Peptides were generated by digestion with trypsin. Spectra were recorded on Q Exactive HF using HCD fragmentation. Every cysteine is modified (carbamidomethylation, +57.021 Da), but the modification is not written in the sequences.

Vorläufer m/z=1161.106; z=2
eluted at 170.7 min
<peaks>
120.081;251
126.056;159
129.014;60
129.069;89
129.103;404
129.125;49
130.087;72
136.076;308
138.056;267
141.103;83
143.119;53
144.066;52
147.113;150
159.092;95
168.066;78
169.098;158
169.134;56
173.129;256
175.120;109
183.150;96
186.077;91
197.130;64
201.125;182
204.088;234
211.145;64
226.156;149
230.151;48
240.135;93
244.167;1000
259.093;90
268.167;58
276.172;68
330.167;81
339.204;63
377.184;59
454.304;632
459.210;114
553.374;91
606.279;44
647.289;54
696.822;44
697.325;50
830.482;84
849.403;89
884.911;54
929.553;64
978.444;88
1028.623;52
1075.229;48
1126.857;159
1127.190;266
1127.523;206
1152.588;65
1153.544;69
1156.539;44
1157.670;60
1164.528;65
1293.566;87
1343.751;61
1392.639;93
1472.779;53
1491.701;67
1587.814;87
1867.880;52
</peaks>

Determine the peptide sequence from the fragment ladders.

Given a precursor m/z of 1161.106 and a charge of 2+, the neutral mass equals 2320.197 Da.

The y series is read from the C-terminus and starts from water plus a proton (19.018):
y1 147.113: +128.095 = K
y2 244.167: +97.054 = P
y4 454.304: +210.137 = tentatively L/I + P, order unknown
y5 553.374: +99.070 = V
y7 830.482: +277.108 = tentatively N + Y, order unknown
y8 929.553: +99.071 = V
y9 1028.623: +99.070 = V
y10 1157.670: +129.047 = E
y11 1343.751: +186.081 = W
y12 1472.779: +129.028 = E
y13 1587.814: +115.035 = D
Subtracting the last y ion from MH+: 733.39 = a gap of unknown composition

Stepping through the b ions from the N-terminus, beginning from a proton (1.007):
b2 201.125: +200.118 = tentatively L/I + S, or T + V, order unknown
b3 330.167: +129.042 = E
b4 459.210: +129.043 = E
b5 606.279: +147.069 = F
b7 849.403: +243.124 = tentatively D + K, or R + S, order unknown
b8 978.444: +129.041 = E
b9 1164.528: +186.084 = W
b10 1293.566: +129.038 = E
b11 1392.639: +99.073 = V
b12 1491.701: +99.062 = V
b 1867.880: +376.179 = a gap of unknown composition

Across the two ladders, b 606.279 to the complement of y 1587.814: 128.12 = K

Partial sequence: {200.118}EEFKDEWEVV{277.108}V{210.137}PK.

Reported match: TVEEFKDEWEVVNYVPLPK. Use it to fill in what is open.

TV accounts for the 200.118 gap (calc. 200.116).
NY accounts for the 277.108 gap (calc. 277.106).
PL accounts for the 210.137 gap (calc. 210.137).
The whole peptide comes to 2320.163 Da, against 2320.197 measured.

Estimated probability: 0.99
Peaks accounted for: 120.08 is imm(F), 129.10 is y(1)-H2O, 130.09 is y(1)-NH3, 136.08 is imm(Y), 147.11 is y(1), 159.09 is imm(W), 169.13 is internal VP-CO, 173.13 is a(2), 183.15 is internal PL-CO, 197.13 is internal VP, 201.13 is b(2), 211.15 is internal PL, 226.16 is y(2)-H2O, 244.17 is y(2), 259.09 is internal EE, 276.17 is internal FK, 330.17 is b(3), 377.18 is internal VNY, 454.30 is y(4), 459.21 is b(4), 553.37 is y(5), 606.28 is b(5), 647.29 is b(10) 2+, 696.82 is b(11) 2+, 697.33 is b(11) 2+ isotope, 830.48 is y(7), 849.40 is b(7), 884.91 is b(14) 2+, 929.55 is y(8), 978.44 is b(8), 1028.62 is y(9), 1152.59 is prec-NH3 2+, 1157.67 is y(10), 1164.53 is b(9), 1293.57 is b(10), 1343.75 is y(11), 1392.64 is b(11), 1472.78 is y(12), 1491.70 is b(12), 1587.81 is y(13), 1867.88 is b(15)